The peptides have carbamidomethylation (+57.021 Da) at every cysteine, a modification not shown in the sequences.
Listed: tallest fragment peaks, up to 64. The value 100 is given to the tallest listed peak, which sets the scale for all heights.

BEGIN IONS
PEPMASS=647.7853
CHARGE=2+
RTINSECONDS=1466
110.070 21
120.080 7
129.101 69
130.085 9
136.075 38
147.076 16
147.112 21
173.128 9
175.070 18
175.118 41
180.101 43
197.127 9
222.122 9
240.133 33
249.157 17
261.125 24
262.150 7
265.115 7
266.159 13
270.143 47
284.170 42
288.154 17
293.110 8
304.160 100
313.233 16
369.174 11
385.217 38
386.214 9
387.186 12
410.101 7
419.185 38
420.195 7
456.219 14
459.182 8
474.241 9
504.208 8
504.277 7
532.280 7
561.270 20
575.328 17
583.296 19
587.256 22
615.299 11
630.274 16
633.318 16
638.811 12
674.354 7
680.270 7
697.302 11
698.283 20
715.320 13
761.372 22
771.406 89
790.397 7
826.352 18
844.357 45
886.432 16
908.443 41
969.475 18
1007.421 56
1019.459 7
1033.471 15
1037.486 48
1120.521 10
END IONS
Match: SSLYEQMGDHK, probability 0.99
PTMs: none; Theoretical neutral mass: 1293.5660 Da; Matched intensity: 37%; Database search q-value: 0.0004; Protein match: General transcription factor 3C polypeptide 3 (GTF3C3, Q9Y5Q9); Protein positions: 258-268; Taxon: Homo sapiens; Neutral mass: 1293.556 Da; Order not fixed by the main ion series: G8-D9
Marked peaks:
| m/z | ion |
|---|---|
| 110.07 | imm H |
| 129.10 | y1-H2O |
| 130.09 | y1-NH3 |
| 136.08 | imm Y |
| 147.08 | a2 |
| 147.11 | y1 |
| 175.07 | b2 |
| 266.16 | y2-H2O |
| 270.14 | b3-H2O |
| 284.17 | y2 |
| 288.15 | b3 |
| 456.22 | y4 |
| 504.21 | y8²⁺ |
| 587.26 | y5 |
| 697.30 | y6-H2O |
| 698.28 | y6-NH3 |
| 715.32 | y6 |
| 826.35 | y7-H2O |
| 844.36 | y7 |
| 1007.42 | y8 |

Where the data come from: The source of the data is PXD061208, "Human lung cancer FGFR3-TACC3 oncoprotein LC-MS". The sample under study is from Homo sapiens. The study looks for interaction partners that may mediate oncogenesis driven by the FGFR3-TACC3 fusion in lung cancer. FLAG immunoprecipitates from A549 cells expressing FGFR3 or one of two FGFR3-TACC3 fusion variants (FTS, FTL) were analysed by label-free quantitative proteomics. Recorded for this sample: strain: A549; material: cell lysate immunoprecipitate; extract: anti-FLAG immunoprecipitation. The proteins underwent trypsin digestion. Spectra were acquired by HCD fragmentation; the instrument was Orbitrap Exploris 480.